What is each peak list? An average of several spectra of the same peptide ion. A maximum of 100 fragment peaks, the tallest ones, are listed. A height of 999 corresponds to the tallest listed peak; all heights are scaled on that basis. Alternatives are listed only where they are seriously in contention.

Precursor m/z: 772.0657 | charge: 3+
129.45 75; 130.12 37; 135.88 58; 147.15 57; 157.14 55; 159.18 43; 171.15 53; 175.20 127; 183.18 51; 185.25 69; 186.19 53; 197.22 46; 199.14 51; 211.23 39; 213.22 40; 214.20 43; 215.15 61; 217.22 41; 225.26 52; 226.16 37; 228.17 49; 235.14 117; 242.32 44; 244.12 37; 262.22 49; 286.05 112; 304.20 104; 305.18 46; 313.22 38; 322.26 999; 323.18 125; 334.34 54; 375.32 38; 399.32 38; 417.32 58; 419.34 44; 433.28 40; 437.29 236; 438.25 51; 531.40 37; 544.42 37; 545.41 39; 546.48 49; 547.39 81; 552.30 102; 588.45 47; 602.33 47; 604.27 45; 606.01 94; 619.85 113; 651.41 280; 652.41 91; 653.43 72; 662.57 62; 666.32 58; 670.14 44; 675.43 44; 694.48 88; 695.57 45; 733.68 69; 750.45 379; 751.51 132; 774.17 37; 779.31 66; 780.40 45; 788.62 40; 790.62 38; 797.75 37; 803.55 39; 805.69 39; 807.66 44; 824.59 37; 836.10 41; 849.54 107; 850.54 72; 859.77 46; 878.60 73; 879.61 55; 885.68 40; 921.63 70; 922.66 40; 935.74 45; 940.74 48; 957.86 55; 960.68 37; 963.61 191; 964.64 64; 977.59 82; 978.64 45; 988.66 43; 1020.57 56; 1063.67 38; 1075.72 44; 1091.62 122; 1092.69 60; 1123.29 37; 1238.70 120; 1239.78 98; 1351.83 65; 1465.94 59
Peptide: SSELQPHVVNFLNVVVDN[Deamidated]FR [99%]
Modifications: deamidation on N18
Elemental formula: C104H160N28O32
Stretches of unproven order: S1-E3, P6-V8
What each peak is: 175.20 is y1 | 322.26 is y2 | 437.29 is y3 | 552.30 is y4 | 651.41 is y5 | 750.45 is y6 | 849.54 is y7 | 963.61 is y8 | 885.68 is y15^2+ | 304.20 is b3 | 417.32 is b4 | 545.41 is b5 | 878.60 is b8 | 977.59 is b9 | 1091.62 is b10 | 546.48 is b10^2+ | 1238.70 is b11 | 619.85 is b11^2+ | 1351.83 is b12 | 1465.94 is b13 | 147.15 is a2 | 438.25 is y3 13C | 652.41 is y5 13C | 751.51 is y6 13C | 964.64 is y8 13C | 978.64 is b9 13C | 1092.69 is b10 13C | 1239.78 is b11 13C

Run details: The material is from Zea mays. Fragmented by HCD. The fragment scans are low resolution (about ±0.5 m/z).